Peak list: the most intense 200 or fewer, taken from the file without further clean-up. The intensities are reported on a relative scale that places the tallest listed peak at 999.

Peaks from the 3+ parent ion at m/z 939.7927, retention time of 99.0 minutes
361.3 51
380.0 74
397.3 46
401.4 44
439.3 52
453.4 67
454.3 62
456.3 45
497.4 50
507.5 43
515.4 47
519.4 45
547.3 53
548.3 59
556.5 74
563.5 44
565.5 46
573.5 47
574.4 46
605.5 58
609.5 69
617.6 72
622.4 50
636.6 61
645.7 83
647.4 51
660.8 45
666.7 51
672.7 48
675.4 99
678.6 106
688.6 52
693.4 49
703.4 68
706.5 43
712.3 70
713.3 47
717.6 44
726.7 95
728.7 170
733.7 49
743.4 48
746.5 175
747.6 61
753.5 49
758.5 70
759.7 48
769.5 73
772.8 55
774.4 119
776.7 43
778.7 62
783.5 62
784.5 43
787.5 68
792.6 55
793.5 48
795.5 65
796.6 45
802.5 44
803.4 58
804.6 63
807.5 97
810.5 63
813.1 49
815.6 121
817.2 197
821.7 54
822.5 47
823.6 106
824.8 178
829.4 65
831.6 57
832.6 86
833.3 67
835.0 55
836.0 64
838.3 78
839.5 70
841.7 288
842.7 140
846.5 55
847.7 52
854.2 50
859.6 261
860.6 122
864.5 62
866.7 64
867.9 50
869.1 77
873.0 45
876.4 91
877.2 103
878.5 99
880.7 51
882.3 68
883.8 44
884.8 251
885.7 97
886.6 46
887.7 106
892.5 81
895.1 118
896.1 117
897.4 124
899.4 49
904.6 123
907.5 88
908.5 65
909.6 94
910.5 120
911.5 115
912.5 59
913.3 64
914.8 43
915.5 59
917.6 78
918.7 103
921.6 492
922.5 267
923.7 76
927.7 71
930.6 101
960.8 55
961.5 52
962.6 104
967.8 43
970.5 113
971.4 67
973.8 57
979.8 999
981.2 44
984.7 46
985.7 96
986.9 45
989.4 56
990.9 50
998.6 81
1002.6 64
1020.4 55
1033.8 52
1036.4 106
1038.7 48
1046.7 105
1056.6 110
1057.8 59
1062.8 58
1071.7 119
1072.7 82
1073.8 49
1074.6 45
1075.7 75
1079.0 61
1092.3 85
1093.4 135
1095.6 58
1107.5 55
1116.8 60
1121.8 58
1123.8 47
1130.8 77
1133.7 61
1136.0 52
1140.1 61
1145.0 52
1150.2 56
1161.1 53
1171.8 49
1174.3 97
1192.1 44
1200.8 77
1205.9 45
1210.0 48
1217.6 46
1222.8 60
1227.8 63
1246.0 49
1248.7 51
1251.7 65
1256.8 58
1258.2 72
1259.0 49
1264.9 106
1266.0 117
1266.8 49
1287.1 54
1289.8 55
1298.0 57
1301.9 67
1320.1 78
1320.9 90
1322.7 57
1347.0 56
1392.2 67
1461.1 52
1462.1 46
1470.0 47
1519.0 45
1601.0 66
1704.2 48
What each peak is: y3 +LLR at 401.4, y6 +EEQ at 787.5, y7 +P at 884.8, y8 +T at 985.7, y18++ at 979.8, y19++ +L at 1036.4, b6 at 675.4, b7 +A at 746.5, b8 +L at 859.6, b24++ at 1266.0, b8-H2O at 841.7, b7 isotope at 747.6, b8-H2O isotope at 842.7, b8 isotope at 860.6, y7 isotope at 885.7
Sequence: ALTLFEALPEGQ[+0.9840]EGAC[+57.0215]GSTPEEQLLR
Chance of being right: 0.35
Close rivals: ALTLFEALPEGQEGAC[+57.0215]GSTPEEQLLR via the M+1 peak (0.20); ALTLFEALPEGQEGAC[+57.0215]GSTPEEQ[+0.9840]LLR (0.10); anything else (0.35)

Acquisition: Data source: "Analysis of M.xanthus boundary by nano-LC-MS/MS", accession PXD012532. Taxon: Myxococcus xanthus DK 1622. Experimental condition: strain: DK1622; material: colony cells from interaction zone; medium: CTT agar (1.5%); pairing: wild type with wild type (non-boundary); genotype: wild type. Digestion: trypsin. Setup: LTQ Orbitrap Velos, CID. The fragment scans are low resolution (about ±0.5 m/z).